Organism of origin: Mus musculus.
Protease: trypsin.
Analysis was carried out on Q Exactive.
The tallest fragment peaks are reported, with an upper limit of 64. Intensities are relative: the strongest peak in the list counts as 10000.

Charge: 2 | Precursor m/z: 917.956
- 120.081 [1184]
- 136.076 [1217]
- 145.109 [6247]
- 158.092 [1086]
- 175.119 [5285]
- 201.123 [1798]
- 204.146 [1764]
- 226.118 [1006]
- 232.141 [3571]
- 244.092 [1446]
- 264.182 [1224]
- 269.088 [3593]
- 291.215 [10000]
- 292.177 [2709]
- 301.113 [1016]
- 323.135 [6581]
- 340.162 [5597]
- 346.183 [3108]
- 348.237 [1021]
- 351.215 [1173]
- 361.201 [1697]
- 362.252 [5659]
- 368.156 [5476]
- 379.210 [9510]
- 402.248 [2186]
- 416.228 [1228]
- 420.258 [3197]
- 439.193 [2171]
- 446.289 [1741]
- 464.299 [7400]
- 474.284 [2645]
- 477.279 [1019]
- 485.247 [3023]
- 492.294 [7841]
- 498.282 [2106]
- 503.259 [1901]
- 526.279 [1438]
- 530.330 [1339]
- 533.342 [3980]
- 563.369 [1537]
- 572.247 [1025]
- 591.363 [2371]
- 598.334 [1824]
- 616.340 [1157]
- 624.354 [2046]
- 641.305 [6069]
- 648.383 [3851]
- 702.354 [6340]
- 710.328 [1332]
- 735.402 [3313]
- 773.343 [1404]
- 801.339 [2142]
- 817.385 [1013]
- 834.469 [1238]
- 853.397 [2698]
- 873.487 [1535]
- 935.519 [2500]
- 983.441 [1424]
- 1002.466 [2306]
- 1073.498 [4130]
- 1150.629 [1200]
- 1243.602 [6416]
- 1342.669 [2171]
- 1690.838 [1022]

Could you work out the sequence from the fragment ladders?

Converting the precursor at m/z 917.956 (2+) to neutral mass gives 1833.897 Da.

y ions: C-terminus first, starting mass water plus a proton (19.018):
y1 291.215: +272.197 = K(+144.10)
y2 420.258: +129.043 = E
y3 533.342: +113.084 = L/I
y5 735.402: +202.060 = maybe A + M, or D + S; order not shown
y6 834.469: +99.067 = V
y7 935.519: +101.050 = T
How far from the last y ion to MH+? 899.39 = unidentified residues

b ions read from the N-terminal end; the starting point is a proton (1.007):
b1 232.141: +231.134 = S with the terminal +144.10
b2 379.210: +147.069 = F
b3 526.279: +147.069 = F
b4 641.305: +115.026 = D
b5 801.339: +160.034 = C(+57.02)

Joining the ladders at b 801.339 and y 935.519: 99.05 = V

Putting the steps together: (+144.10)-SFFDC(+57.02)VTV{202.060}LEK(+144.10). This is not a full sequence. L stands for leucine or isoleucine, which have the same mass.

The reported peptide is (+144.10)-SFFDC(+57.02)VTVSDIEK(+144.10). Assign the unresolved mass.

SD weighs 202.059, for the gap of 202.060.
Total: 1833.906 Da calculated, 1833.897 Da from the precursor.

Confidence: very strong
Peaks accounted for: 120.081 = immonium F, 145.109 = intact tag, 204.146 = a1, 232.141 = b1, 291.215 = y1, 351.215 = a2, 361.201 = b2-18, 379.210 = b2, 402.248 = y2-18, 420.258 = y2, 498.282 = a3, 526.279 = b3, 533.342 = y3, 641.305 = b4, 735.402 = y5, 773.343 = a5, 801.339 = b5, 834.469 = y6, 935.519 = y7, 983.441 = b7-18